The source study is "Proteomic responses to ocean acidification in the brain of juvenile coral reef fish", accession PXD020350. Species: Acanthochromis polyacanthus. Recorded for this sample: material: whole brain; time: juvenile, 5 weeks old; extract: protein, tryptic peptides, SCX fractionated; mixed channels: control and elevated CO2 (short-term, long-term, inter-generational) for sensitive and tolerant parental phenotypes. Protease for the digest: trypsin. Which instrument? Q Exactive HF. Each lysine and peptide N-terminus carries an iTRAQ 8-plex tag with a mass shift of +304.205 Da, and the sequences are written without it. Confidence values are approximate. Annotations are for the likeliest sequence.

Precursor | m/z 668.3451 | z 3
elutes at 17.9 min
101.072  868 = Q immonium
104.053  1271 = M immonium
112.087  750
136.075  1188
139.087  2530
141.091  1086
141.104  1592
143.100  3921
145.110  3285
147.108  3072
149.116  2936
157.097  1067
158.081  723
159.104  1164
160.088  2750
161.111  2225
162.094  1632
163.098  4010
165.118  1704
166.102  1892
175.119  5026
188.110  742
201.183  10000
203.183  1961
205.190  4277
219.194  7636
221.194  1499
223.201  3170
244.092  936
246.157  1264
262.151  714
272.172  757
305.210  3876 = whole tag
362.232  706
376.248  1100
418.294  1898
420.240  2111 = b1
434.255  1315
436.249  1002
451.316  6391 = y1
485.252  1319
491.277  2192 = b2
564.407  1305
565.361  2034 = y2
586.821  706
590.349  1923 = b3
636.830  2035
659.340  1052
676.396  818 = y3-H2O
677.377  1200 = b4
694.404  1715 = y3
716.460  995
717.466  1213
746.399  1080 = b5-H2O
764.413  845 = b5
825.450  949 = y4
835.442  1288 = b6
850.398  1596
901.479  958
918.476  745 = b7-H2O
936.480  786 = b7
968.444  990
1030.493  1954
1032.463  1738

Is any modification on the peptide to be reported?
No.

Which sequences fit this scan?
{"DAVSSATNQMENK": "99%"}

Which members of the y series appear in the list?
y1, y2, y3 and y4.

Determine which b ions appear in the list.
b1, b2, b3, b4, b5, b6 and b7.

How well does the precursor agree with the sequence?
The calculated m/z comes out at 668.3490, for an error of -5.8 ppm.